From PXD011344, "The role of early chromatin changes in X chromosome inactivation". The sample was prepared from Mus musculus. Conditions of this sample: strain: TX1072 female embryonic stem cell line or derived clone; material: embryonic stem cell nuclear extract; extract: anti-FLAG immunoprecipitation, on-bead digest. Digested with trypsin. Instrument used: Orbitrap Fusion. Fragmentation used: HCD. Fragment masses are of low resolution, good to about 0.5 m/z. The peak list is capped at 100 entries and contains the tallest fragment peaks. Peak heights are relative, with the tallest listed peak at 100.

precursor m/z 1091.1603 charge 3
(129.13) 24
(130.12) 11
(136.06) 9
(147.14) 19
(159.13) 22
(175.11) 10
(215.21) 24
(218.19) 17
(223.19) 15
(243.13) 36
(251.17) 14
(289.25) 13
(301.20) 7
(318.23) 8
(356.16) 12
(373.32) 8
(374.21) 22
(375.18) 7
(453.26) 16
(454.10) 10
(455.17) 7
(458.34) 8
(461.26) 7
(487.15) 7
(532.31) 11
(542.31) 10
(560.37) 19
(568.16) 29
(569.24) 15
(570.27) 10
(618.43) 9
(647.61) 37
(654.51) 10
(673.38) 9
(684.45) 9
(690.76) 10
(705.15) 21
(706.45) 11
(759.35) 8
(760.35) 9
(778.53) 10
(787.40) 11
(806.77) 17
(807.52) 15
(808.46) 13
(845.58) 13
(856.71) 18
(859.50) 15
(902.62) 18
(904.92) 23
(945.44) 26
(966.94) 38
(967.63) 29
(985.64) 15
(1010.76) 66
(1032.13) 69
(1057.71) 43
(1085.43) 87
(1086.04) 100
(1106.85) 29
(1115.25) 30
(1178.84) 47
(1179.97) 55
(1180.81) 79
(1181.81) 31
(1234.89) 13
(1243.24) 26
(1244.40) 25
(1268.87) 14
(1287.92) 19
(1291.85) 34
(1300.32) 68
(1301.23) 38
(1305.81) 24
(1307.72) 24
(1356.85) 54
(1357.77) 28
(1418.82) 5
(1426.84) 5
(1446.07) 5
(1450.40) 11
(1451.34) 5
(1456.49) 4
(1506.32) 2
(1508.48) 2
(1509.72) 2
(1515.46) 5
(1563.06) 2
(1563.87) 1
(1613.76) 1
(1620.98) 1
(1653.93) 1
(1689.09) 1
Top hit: ELMWLNEKEEEEVGFDWSDRNTNMAAK
Estimated confidence: 99%
Not ruled out: none found
Formula: C141H211N37O49S2; Theoretical neutral mass: 3270.4598 Da; Precursor error: -0.2 ppm; Explained intensity: 44%; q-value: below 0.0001; Species: Mus musculus
Peak labels:
y1: 147.14
y2: 218.19
y3: 289.25
y6^2+: 318.23
y8^2+: 453.26
y11^2+: 647.61
y12^2+: 705.15
y13^2+: 778.53
y14^2+: 806.77
y15^2+: 856.71
y17^2+: 985.64
y20^2+: 1178.84
y21^2+: 1243.24
y22^2+: 1300.32
y23^2+: 1356.85
y23^3+: 904.92
y24^3+: 966.94
y25^2+: 1515.46
y25^3+: 1010.76
b2: 243.13
b3: 374.21
b4: 560.37
b5: 673.38
b6: 787.40
b23^2+: 1426.84
y1-H2O: 129.13
y25-H2O^2+: 1506.32
b3-H2O: 356.16
b4-H2O: 542.31
a2: 215.21
a6: 759.35
a4 or y14-H2O^3+: 532.31
p-H2O^3+: 1085.43
Imm-W: 159.13